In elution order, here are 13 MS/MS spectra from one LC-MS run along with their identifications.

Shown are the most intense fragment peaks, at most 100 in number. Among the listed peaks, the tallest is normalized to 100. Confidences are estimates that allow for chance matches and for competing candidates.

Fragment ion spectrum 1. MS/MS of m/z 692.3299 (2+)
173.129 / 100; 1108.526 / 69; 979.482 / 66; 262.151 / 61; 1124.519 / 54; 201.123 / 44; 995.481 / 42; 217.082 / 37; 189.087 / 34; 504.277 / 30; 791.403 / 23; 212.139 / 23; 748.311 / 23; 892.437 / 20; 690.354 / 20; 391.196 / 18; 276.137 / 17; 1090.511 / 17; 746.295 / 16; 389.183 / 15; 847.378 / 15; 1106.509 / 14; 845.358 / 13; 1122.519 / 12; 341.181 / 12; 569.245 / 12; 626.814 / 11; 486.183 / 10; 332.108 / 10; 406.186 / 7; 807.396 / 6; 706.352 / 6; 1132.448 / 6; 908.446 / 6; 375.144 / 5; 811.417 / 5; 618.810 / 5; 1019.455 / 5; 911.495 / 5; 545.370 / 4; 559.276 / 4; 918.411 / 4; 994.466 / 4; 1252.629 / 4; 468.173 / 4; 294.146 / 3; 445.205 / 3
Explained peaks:
- 262.15: y2
- 391.20: y3
- 504.28: y4
- 690.35: y5
- 791.40: y6
- 979.48: y8
- 1108.53: y9
- 618.81: y10++
- 276.14: b2
- 1122.52: b9
- 1090.51: y9-H2O
- 212.14: b2-CH4SO
- 341.18: b3-CH4SO
- 389.18: int TTW
Match: M[+15.9949]KESTTWLESR (prob. 99%)
Modified residues: oxidation on M1
Share of listed intensity explained: 42%
Order taken from the database: S4-T5, S10-R11

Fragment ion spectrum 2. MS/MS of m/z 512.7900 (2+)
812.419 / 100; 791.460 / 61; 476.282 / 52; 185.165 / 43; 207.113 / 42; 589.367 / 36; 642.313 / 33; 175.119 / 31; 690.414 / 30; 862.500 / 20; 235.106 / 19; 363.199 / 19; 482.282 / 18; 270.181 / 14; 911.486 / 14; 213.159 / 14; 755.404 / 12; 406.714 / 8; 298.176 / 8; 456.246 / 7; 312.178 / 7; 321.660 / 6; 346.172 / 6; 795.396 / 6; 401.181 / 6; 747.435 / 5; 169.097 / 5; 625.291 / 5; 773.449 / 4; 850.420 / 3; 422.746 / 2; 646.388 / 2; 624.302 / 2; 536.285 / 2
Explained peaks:
- 175.12: y1
- 312.18: y2
- 482.28: y4
- 642.31: y5
- 321.66: y5++
- 755.40: y6
- 812.42: y7
- 406.71: y7++
- 911.49: y8
- 456.25: y8++
- 213.16: b2
- 270.18: b3
- 625.29: y5-NH3
- 795.40: y7-NH3
- 185.17: a2
Match: IVGLC[+57.0215]GLHR (prob. 99%)
Modified residues: carbamidomethylation on C5
Share of listed intensity explained: 49%
Order taken from the database: G6-L7

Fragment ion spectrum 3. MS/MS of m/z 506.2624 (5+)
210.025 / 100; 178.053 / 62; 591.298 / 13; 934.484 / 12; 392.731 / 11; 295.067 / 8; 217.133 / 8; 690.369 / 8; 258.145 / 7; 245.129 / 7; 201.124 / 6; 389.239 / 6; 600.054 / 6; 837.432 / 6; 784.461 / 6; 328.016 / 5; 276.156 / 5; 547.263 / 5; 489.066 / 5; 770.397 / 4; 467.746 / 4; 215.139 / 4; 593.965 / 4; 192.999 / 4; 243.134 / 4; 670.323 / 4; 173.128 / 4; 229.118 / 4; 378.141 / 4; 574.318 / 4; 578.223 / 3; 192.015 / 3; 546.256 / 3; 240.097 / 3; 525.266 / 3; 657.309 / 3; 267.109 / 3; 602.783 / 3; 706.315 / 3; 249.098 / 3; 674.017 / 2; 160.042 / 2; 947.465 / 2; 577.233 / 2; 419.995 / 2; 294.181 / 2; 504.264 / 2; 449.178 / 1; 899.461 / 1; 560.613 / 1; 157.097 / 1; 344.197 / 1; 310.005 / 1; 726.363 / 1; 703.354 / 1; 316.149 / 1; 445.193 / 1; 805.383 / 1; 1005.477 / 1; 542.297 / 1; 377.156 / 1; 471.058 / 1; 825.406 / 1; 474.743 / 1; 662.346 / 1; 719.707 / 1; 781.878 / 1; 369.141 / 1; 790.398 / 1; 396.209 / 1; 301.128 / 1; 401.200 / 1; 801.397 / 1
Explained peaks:
- 276.16: y2
- 389.24: y3
- 504.26: y4
- 591.30: y5
- 690.37: y6
- 837.43: y7
- 934.48: y8
- 467.75: y8++
- 674.02: y17+++
- 719.71: y18+++
- 258.15: y2-H2O
Match: IQEHAEKIQEQMKPFVSDIEK (prob. 90%)
Modified residues: none
Share of listed intensity explained: 16%
Order taken from the database: I1-E3, A5-K13, E20-K21

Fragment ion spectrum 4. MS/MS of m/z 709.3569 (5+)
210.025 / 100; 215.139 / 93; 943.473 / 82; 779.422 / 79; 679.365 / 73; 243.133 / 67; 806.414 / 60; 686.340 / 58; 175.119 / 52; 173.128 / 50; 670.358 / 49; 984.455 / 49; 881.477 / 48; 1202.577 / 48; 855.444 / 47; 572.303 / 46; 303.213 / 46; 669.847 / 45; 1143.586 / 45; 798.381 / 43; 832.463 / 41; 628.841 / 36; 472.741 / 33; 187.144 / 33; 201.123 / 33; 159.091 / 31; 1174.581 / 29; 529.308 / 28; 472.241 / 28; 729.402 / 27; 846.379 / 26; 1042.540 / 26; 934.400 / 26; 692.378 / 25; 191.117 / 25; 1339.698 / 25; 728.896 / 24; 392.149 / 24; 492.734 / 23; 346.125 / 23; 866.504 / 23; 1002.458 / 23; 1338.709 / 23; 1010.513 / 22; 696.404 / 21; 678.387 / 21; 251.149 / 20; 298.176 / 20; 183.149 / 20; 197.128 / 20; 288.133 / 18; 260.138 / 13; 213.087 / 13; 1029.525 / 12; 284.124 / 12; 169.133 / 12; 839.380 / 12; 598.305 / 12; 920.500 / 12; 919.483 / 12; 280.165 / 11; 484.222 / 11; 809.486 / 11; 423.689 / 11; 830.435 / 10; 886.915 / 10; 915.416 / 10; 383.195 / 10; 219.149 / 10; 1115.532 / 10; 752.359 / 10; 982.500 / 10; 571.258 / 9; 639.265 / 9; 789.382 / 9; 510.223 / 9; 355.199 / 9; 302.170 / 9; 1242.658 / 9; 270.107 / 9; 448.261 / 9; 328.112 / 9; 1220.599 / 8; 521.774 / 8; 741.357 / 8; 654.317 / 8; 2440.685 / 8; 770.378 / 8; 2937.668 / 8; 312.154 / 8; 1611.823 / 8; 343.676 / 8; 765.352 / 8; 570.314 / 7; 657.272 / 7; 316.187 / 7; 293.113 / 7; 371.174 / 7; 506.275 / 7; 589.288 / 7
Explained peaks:
- 175.12: y1
- 303.21: y2
- 529.31: y4
- 692.38: y5
- 806.41: y6
- 943.47: y7
- 472.24: y7++
- 1042.54: y8
- 521.77: y8++
- 1143.59: y9
- 572.30: y9++
- 628.84: y10++
- 679.37: y11++
- 728.90: y12++
- 779.42: y13++
- 243.13: b2
- 789.38: y6-NH3
- 1339.70: y11-H2O
- 670.36: y11-H2O++
- 312.15: b3-H2O
- 657.27: b6-H2O
- 984.46: b18-H2O++
- 215.14: a2
- 302.17: a3
- 169.13: int PV-CO
- 173.13: int SI-CO
- 197.13: int PV
- 201.12: int SI
- 280.17: int PVT-H2O
- 298.18: int PVT
- 316.19: int TIT
- 328.11: int ESE-H2O
- 346.13: int ESE
- 355.20: int PEK
- 472.74: y7++ M+1
- 729.40: y12++ M+1
Match: IESEESIYLESHGLDSPVTVTITVHNYPEKR (prob. 90%)
Modified residues: none
Share of listed intensity explained: 50%
Order taken from the database: I1-E2, S3-V18, P28-E29

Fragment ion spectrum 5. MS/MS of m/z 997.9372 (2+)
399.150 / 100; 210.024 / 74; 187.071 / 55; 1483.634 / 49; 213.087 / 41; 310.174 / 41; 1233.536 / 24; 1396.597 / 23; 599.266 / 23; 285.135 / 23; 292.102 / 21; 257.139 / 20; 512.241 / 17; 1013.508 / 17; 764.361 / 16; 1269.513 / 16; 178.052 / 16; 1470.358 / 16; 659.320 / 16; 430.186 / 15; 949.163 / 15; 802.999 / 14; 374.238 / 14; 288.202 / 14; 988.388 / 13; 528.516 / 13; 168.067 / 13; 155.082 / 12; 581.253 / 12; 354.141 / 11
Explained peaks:
- 310.17: y2
- 659.32: y4
- 1233.54: y9
- 1396.60: y10
- 1483.63: y11
- 213.09: b2
- 399.15: b4
- 512.24: b5
- 599.27: b6
- 581.25: b6-H2O
- 187.07: int EG
Match: [-17.0265]-QTEGLSYDDESKYWYK (prob. 90%)
Modified residues: cyclisation to pyroglutamate on the N-terminus
Share of listed intensity explained: 53%
Order taken from the database: Q1-T2, E3-G4, D8-K12, Y13-W14, Y15-K16

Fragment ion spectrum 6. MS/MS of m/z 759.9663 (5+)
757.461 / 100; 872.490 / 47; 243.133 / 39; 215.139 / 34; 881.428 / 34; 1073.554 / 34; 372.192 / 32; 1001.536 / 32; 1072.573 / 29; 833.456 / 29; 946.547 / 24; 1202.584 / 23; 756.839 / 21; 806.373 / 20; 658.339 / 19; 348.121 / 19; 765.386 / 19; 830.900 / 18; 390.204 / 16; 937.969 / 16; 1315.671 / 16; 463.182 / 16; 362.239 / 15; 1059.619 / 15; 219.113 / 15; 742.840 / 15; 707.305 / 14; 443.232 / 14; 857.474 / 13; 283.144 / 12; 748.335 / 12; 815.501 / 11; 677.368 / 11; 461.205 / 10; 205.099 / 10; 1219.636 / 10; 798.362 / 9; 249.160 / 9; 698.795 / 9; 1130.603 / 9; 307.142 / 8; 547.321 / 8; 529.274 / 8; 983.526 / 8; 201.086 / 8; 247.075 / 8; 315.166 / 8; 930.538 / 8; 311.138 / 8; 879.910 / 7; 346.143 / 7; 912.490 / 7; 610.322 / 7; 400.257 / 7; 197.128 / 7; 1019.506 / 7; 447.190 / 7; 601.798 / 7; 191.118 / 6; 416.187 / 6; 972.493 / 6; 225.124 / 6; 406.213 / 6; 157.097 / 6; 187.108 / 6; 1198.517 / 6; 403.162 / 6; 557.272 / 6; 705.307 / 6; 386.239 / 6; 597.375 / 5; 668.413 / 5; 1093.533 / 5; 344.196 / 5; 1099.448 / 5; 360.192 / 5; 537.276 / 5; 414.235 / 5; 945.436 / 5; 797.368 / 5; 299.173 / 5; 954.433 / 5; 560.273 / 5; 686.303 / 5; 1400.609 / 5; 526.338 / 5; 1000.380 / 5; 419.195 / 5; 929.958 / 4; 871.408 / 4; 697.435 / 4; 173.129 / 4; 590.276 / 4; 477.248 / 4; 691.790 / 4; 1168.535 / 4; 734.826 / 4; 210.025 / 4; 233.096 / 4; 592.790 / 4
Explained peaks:
- 362.24: y3
- 697.44: y6
- 857.47: y7
- 972.49: y8
- 1073.55: y9
- 537.28: y9++
- 1202.58: y10
- 601.80: y10++
- 1315.67: y11
- 658.34: y11++
- 765.39: y13++
- 830.90: y14++
- 881.43: y15++
- 937.97: y16++
- 1019.51: y17++
- 315.17: b3
- 414.24: b4
- 707.31: b13++
- 756.84: b14++
- 806.37: b15++
- 879.91: b16++
- 592.79: y10-H2O++
- 698.80: b13-NH3++
- 748.34: b14-NH3++
- 797.37: b15-H2O++
- 871.41: b16-NH3++
- 173.13: a2
- 386.24: a4
- 346.14: int MDV
- 348.12: int TMD
- 447.19: int TMDV
- 461.21: int LTMD
Match: LSNVNQM[+15.9949]EHGETGVVFYLTMDVLETDC[+57.0215]HVVSKK (prob. 99%)
Modified residues: oxidation on M7 and carbamidomethylation on C27
Share of listed intensity explained: 33%
Order taken from the database: L1-N3, N5-G13, D21-V22, H28-V30, S31-K33
Likely interfering peptide: FGANAILGVSLAVC[+57.0215]K [z=2] - b2 205.10, y2 307.14, y3 406.21, y4 477.25, y6 677.37, y8 833.46, y10 1059.62

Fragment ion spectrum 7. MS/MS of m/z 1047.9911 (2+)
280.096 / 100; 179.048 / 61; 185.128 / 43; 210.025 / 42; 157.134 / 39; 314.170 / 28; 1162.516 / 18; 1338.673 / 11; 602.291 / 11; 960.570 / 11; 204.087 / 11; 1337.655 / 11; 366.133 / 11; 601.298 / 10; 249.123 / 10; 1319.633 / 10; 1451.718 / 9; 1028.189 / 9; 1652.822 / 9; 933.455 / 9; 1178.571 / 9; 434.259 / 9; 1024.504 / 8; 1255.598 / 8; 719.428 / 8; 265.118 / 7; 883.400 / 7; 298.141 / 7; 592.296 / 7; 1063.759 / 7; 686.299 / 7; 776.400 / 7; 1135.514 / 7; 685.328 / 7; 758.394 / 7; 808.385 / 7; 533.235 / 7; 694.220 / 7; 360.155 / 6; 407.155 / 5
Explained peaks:
- 179.05: y1
- 280.10: y2
- 1162.52: y9
- 185.13: b2
- 314.17: b3
- 933.46: b10
- 1337.66: b13
- 1652.82: b16
- 157.13: a2
- 249.12: int FT
- 265.12: int YT
Match: ALEFTTGGGVFKEISDYTC[+57.0215] (prob. 90%)
Modified residues: carbamidomethylation on C19
Share of listed intensity explained: 55%
Order taken from the database: A1-L2, F4-V10, F11-E13, I14-D16

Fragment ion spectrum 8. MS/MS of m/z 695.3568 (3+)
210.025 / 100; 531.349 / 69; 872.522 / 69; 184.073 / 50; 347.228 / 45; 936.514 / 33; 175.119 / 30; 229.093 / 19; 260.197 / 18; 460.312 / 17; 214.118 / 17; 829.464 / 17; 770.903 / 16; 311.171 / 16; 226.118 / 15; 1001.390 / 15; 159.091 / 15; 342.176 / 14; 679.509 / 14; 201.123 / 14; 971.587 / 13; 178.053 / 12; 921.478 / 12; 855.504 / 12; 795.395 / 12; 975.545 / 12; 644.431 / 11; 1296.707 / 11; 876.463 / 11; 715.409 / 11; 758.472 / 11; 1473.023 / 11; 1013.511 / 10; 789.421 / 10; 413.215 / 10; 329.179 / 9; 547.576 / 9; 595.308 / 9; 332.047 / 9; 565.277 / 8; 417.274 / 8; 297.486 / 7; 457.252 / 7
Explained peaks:
- 260.20: y2
- 347.23: y3
- 460.31: y4
- 531.35: y5
- 644.43: y6
- 758.47: y7
- 872.52: y8
- 971.59: y9
- 342.18: int NNI
- 413.22: int NNIA
Match: ATTEM[+15.9949]YTADLVNNIALSLK (prob. 90%)
Modified residues: oxidation on M5
Share of listed intensity explained: 33%
Order taken from the database: A1-L10, L18-K19

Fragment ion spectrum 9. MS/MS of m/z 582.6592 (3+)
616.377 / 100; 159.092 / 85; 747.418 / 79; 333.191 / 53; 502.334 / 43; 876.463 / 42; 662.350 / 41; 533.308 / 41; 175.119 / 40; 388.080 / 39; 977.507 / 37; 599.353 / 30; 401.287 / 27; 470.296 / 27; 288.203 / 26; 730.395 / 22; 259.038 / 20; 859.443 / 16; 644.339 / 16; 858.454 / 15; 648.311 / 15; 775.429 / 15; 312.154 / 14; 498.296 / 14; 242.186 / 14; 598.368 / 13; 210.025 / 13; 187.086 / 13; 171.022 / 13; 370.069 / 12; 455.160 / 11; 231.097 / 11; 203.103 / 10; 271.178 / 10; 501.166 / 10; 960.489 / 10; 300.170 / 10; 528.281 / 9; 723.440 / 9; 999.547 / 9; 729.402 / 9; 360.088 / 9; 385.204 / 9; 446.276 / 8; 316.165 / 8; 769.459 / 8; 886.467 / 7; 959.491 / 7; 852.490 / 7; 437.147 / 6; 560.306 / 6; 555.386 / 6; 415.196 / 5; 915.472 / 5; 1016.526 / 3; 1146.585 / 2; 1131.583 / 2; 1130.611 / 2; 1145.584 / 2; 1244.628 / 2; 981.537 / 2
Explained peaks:
- 175.12: y1
- 288.20: y2
- 401.29: y3
- 502.33: y4
- 616.38: y5
- 747.42: y6
- 876.46: y7
- 977.51: y8
- 242.19: b2
- 470.30: b4
- 769.46: b6
- 999.55: b8
- 1244.63: b10
- 271.18: y2-NH3
- 598.37: y5-H2O
- 599.35: y5-NH3
- 729.40: y6-H2O
- 730.40: y6-NH3
- 858.45: y7-H2O
- 959.49: y8-H2O
- 960.49: y8-NH3
- 1145.58: y9-H2O
- 852.49: b7-H2O
- 981.54: b8-H2O
- 203.10: int TE-CO
- 231.10: int TE
- 300.17: int IW
- 415.20: int DIW
- 528.28: int LDIW
- 159.09: imm W
- 1146.59: y9-H2O M+1
Match: IKLDIWTEMNTLLR (prob. 99%)
Modified residues: none
Share of listed intensity explained: 62%
Order taken from the database: I1-K2, L3-D4, I5-W6

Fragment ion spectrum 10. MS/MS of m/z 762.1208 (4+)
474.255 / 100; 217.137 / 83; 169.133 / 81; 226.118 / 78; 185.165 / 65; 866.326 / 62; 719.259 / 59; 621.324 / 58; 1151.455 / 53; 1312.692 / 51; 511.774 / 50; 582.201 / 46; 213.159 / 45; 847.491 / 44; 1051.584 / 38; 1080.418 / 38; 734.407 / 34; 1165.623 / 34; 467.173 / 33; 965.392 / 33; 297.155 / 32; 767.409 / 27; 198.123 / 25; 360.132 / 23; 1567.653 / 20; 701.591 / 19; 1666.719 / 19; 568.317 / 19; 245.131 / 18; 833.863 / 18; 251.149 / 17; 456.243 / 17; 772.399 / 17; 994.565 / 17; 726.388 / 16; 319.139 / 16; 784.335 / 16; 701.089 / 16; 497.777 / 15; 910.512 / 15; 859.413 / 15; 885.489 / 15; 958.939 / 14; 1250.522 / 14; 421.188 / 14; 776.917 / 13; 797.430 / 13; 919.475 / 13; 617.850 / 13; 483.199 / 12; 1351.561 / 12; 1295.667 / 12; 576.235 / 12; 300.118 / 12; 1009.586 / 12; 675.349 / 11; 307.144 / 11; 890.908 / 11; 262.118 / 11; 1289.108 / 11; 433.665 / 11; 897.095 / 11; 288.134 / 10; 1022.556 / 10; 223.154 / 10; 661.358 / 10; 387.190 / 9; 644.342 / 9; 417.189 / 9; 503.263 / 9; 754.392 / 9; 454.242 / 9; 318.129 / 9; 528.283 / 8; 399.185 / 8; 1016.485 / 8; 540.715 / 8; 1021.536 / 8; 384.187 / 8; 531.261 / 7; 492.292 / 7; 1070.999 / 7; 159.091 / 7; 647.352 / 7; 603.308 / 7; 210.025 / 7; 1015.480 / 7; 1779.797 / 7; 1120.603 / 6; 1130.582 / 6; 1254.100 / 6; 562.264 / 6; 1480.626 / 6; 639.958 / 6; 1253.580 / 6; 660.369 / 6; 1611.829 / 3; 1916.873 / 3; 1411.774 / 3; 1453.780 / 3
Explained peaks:
- 307.14: y2
- 467.17: y3
- 582.20: y4
- 719.26: y5
- 360.13: y5++
- 866.33: y6
- 433.67: y6++
- 965.39: y7
- 483.20: y7++
- 1080.42: y8
- 540.72: y8++
- 1151.46: y9
- 576.24: y9++
- 1250.52: y10
- 1351.56: y11
- 1480.63: y12
- 1567.65: y13
- 784.34: y13++
- 1666.72: y14
- 833.86: y14++
- 1779.80: y15
- 1916.87: y16
- 958.94: y16++
- 1015.48: y17++
- 859.41: y22+++
- 701.09: y24++++
- 245.13: b2
- 1071.00: y18-NH3++
- 217.14: a2
- 297.16: int PQA
- 300.12: int SET-H2O
- 318.13: int SET
- 384.19: int PQAS
- 387.19: int TVAD
- 492.29: int LQLH
- 644.34: int PQASFL
Match: IMPQASFLQLHIVSETVADVFHDC[+57.0215]C[+57.0215]K (prob. 99%)
Modified residues: carbamidomethylation on C24 and carbamidomethylation on C25
Share of listed intensity explained: 38%
Order taken from the database: I1-M2, P3-Q4, A5-Q9, C25-K26

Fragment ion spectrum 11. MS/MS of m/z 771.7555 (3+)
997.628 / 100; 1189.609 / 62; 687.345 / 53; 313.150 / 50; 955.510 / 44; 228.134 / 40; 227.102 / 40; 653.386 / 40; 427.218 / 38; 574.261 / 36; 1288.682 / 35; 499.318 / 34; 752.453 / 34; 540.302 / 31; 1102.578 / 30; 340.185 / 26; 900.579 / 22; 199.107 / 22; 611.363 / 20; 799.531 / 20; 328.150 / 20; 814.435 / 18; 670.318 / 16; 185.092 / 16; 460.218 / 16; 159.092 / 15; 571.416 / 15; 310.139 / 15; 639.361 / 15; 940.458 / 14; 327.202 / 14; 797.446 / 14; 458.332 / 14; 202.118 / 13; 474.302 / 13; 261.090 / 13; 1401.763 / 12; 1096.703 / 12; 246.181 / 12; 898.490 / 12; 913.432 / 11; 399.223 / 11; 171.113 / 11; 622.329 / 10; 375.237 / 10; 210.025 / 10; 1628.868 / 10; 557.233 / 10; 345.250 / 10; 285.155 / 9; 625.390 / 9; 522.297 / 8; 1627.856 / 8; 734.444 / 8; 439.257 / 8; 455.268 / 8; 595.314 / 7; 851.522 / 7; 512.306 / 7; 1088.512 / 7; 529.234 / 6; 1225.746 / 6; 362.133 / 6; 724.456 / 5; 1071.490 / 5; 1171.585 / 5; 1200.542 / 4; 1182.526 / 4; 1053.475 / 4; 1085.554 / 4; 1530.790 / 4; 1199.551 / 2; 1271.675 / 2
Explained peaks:
- 246.18: y2
- 345.25: y3
- 458.33: y4
- 571.42: y5
- 799.53: y7
- 900.58: y8
- 997.63: y9
- 499.32: y9++
- 1096.70: y10
- 1225.75: y11
- 228.13: b2
- 327.20: b3
- 1088.51: b9
- 940.46: b8-NH3
- 1071.49: b9-NH3
- 1199.55: b10-H2O
- 1200.54: b10-NH3
- 310.14: int PTE-H2O
- 328.15: int PTE
- 427.22: int EVPT
- 540.30: int PTEVL
- 653.39: int PTEVLL
- 159.09: imm W
Match: LNVQTTWNMEVPTEVLLVVK (prob. 99%)
Modified residues: none
Share of listed intensity explained: 38%
Order taken from the database: L1-N2, Q4-M9, E14-V15, V19-K20

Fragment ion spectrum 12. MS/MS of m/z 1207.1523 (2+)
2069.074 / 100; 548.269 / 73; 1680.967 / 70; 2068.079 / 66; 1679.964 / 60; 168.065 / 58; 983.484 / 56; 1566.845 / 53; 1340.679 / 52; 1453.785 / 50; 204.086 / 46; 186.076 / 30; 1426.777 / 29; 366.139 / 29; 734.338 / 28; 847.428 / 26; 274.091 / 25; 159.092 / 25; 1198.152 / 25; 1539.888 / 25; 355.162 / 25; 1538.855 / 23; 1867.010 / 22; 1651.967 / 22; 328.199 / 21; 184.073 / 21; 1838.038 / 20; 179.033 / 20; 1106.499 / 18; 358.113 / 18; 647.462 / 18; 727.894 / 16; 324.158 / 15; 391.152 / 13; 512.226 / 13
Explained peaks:
- 548.27: y5
- 734.34: y6
- 847.43: y7
- 983.48: b9
- 1340.68: b12
- 1453.79: b13
- 1566.85: b14
- 1679.96: b15
- 2068.08: b18
- 328.20: y3-H2O
- 391.15: b4-H2O
- 1538.86: a14
- 1198.15: parent-H2O++
- 159.09: imm W
- 1680.97: b15 M+1
- 2069.07: b18 M+1
Match: SFSSFSALRPFLIILWSDQAK (prob. 90%)
Modified residues: none
Share of listed intensity explained: 61%
Order taken from the database: S1-R9, P10-L12, S17-D18, Q19-K21

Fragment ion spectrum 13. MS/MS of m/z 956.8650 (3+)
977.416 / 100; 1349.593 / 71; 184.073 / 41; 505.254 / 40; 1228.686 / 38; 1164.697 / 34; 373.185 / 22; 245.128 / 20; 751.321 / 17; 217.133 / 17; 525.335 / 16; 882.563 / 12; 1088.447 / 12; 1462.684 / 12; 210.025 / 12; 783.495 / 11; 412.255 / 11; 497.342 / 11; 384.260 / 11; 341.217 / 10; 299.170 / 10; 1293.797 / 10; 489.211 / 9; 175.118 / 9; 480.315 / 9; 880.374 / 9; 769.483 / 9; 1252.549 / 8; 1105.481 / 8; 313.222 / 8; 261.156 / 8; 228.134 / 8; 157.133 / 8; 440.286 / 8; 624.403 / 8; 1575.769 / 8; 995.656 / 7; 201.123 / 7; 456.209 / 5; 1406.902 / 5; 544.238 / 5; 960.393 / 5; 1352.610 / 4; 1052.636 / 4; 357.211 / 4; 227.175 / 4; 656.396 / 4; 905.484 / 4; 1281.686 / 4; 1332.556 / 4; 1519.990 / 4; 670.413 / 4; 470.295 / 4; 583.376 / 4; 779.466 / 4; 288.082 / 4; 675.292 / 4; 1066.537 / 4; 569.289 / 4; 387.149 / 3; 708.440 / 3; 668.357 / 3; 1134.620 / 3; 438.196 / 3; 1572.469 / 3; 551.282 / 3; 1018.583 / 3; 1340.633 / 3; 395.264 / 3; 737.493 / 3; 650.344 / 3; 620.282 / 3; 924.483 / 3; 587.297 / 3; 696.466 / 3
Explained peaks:
- 175.12: y1
- 505.25: y4
- 620.28: y5
- 751.32: y6
- 880.37: y7
- 977.42: y8
- 489.21: y8++
- 1105.48: y9
- 1252.55: y10
- 1349.59: y11
- 675.29: y11++
- 1462.68: y12
- 1575.77: y13
- 1066.54: y18++
- 412.26: b5
- 525.34: b6
- 737.49: b8
- 1052.64: b11
- 1293.80: b13
- 1406.90: b14
- 1519.99: b15
- 882.56: b17++
- 960.39: y8-NH3
- 1088.45: y9-NH3
- 544.24: y9-H2O++
- 1332.56: y11-NH3
- 157.13: a2
- 384.26: a5
- 497.34: a6
- 201.12: int SL
- 217.13: int PF-CO
- 227.18: int IL
- 228.13: int LGG
- 245.13: int PF
- 299.17: int ALGG
- 341.22: int LGGI
- 357.21: int LDK
- 373.19: int PFQ
- 470.30: int LDKL
Match: LALGGILVSLDKLLLPFQPEMDGC[+57.0215]IR (prob. 98%)
Modified residues: carbamidomethylation on C24
Share of listed intensity explained: 66%
Order taken from the database: L1-G5, L7-V8, S9-D11, K12-L13, G23-I25

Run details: The sample was prepared from Salmo salar. Plasma diluted to 40 µg protein, in-solution trypsin digestion, ZipTip C18 cleanup; nanoLC on 50 cm Acclaim PepMap C18 coupled to Q Exactive, DDA top-10 HCD, label-free MS1 quantification with MaxQuant. Experimental condition: material: blood plasma. Peptides were generated by digestion with trypsin. Acquired on Q Exactive.